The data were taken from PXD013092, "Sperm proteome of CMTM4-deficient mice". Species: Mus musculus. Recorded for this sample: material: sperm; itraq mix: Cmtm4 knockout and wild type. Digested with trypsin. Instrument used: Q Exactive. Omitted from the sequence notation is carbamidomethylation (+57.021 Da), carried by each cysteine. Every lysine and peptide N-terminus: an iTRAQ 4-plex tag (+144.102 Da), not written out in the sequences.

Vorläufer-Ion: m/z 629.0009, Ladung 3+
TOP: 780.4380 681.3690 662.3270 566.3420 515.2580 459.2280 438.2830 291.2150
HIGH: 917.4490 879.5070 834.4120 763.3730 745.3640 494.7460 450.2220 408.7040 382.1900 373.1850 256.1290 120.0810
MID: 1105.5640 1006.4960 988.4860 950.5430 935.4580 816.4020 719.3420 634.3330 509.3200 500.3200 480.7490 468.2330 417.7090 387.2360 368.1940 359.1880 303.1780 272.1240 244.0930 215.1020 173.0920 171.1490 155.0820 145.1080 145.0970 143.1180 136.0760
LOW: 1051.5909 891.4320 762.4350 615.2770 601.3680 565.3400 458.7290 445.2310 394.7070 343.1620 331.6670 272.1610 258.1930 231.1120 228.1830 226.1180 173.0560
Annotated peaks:
120.0810,imm. F
145.0970,TA-CO internal
145.1080,intact tag
155.0820,TA-H2O internal
173.0560,DG internal
173.0920,TA internal
215.1020,VD internal
244.0930,DGA internal
272.1240,VDG internal
272.1610,TAV internal
291.2150,y1
303.1780,b2
343.1620,VDGA internal
438.2830,y2
509.3200,y3
515.2580,b4
566.3420,y4
634.3330,a5
662.3270,b5
681.3690,y5
745.3640,b6-H2O
763.3730,b6
780.4380,y6
816.4020,b7-H2O
834.4120,b7
879.5070,y7
917.4490,b8-H2O
935.4580,b8
950.5430,y8
988.4860,b9-H2O
1006.4960,b9
1051.5909,y9
1105.5640,b10
Best candidate: SAPDFTATAVVDGAFK (99%)
Modifications: only the fixed ones | Calculated mass: 1883.9873 Da | Matched intensity: 68% | Bond coverage: 13 of 15 | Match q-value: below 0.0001 | Measured neutral mass: 1883.981 Da | Order taken from the database: S1-A2, P3-D4